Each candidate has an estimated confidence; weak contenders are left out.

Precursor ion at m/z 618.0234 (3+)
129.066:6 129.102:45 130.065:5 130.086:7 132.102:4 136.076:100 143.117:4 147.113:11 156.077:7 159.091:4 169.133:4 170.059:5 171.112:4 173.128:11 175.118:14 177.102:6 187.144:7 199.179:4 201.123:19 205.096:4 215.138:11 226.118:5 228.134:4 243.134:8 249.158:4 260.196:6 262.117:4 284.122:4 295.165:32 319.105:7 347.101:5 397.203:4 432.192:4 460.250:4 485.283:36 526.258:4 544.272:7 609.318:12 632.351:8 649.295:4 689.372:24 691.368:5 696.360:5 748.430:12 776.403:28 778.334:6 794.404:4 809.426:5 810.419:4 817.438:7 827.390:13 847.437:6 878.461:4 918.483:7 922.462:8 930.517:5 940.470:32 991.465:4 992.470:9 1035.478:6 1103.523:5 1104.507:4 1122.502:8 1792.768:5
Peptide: DLKPQNLLINEKGELK
Est. probability: 0.90
Not ruled out: -
Modifications: none
Molecular formula: C82H142N22O26
Theoretical neutral mass: 1851.0466 Da
Mass error: +1.0 ppm
Identified fragments: 129.10 y(1)-H2O; 130.09 y(1)-NH3; 147.11 y(1); 201.12 a(2); 260.20 y(2); 696.36 b(6); 748.43 y(13)++; 817.44 y(7); 930.52 y(8)

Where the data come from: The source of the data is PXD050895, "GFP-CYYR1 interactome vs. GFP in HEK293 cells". Species: Homo sapiens. Cleavage enzyme: trypsin. Instrument: Q Exactive HF-X; fragmentation: HCD.